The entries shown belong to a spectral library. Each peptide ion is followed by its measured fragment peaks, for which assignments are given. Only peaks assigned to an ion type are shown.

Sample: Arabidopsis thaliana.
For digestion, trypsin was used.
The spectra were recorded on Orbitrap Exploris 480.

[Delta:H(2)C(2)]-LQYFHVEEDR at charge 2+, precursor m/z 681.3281
```text
110.069 230 (imm. H)
120.081 70 (imm. F)
136.076 68 (imm. Y)
140.107 20 (b1)
175.116 430 (y1)
237.136 49 (HV internal)
240.171 461 (a2)
268.164 999 (b2)
273.120 42 (y2-NH3)
285.134 21 (FH internal)
290.147 200 (y2)
384.205 26 (FHV internal)
392.682 104 (y6 2+)
419.190 97 (y3)
431.229 260 (b3)
448.196 97 (YFH internal)
548.235 295 (y4)
578.297 54 (b4)
784.358 713 (y6)
931.427 725 (y7)
```
Confidence: highly likely, 90%

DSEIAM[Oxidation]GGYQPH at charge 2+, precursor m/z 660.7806
```text
102.055 279 (imm. E)
110.072 301 (imm. H)
156.077 222 (y1)
185.056 187 (b2-H2O)
203.066 196 (b2)
253.129 823 (y2)
314.104 999 (b3-H2O)
332.110 540 (b3)
364.160 120 (y3-NH3)
445.192 104 (b4)
805.332 263 (y7)
812.370 324 (y8-CH4SO)
876.370 560 (y8)
```
Confidence: almost certain, 99%